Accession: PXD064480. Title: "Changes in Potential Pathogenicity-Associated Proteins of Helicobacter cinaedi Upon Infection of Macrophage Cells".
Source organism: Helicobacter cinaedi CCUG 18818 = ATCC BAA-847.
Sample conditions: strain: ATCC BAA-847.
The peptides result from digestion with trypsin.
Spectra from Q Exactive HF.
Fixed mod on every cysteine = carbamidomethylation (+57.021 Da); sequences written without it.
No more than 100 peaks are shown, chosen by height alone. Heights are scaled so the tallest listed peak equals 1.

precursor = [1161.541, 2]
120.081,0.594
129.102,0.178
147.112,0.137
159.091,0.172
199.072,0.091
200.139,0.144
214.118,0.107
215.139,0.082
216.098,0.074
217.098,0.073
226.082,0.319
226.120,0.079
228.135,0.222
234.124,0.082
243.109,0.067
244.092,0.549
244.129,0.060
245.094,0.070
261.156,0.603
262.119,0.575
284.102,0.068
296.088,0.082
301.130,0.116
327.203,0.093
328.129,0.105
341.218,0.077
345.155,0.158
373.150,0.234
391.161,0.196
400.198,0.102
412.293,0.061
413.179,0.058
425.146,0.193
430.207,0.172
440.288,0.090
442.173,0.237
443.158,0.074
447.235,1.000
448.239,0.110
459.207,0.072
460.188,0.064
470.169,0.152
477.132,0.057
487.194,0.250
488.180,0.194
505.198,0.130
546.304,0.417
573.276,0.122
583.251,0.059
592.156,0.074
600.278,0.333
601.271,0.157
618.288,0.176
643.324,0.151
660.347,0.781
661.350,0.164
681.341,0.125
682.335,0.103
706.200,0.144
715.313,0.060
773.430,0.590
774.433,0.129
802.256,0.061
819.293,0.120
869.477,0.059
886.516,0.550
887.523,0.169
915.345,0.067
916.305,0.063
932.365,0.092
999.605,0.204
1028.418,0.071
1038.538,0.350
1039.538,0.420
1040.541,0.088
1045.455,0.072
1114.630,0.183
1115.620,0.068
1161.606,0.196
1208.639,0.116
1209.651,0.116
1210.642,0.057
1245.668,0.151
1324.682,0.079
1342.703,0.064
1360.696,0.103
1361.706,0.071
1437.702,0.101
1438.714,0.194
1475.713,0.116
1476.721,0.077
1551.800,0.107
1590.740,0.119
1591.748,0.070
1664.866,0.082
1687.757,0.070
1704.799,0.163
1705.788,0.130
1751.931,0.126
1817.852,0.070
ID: ENFNLNDDDMDILLNVWNK
Match confidence: almost certain, 99%
Elemental formula: C101H152N26O35S; Calculated monoisotopic mass: 2321.0634 Da; Bonds covered: 17 of 18; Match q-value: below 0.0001; Source protein: Prophage protein (HCBAA847_1873, A0AAI8MP07); Taxon: Helicobacter cinaedi; Stretches of unproven order: E1-N2
Fragment annotation:
y(1): 147.112
y(2): 261.156
y(3): 447.235
y(4): 546.304
y(5): 660.347
y(6): 773.430
y(7): 886.516
y(8): 999.605
y(9): 1114.630
y(10): 1245.668
y(11): 1360.696
y(12): 1475.713
y(13): 1590.740
y(14): 1704.799
b(2): 244.092
b(3): 391.161
b(4): 505.198
b(5): 618.288
y(1)-18: 129.102
y(2)-17: 244.129
y(3)-17: 430.207
y(5)-17: 643.324
y(14)-17: 1687.757
b(2)-18: 226.082
b(3)-18: 373.150
b(4)-18: 487.194
b(4)-17: 488.180
b(5)-18: 600.278
b(6)-17: 715.313
a(2): 216.098
internal-NL-28: 200.139
internal-NV: 214.118
internal-NL: 228.135
internal-NF-28: 234.124
internal-NF: 262.119
internal-WN: 301.130
internal-LNV: 327.203
internal-LLN: 341.218
internal-NVW: 400.198
internal-LLNV: 440.288
internal-DDDM: 477.132
immonium F: 120.081
immonium W: 159.091
b(2)+i: 245.094
y(3)+i: 448.239
y(5)+i: 661.350
y(6)+i: 774.433
y(7)+i: 887.523
y(11)+i: 1361.706
y(12)+i: 1476.721
y(13)+i: 1591.748
y(14)+i: 1705.788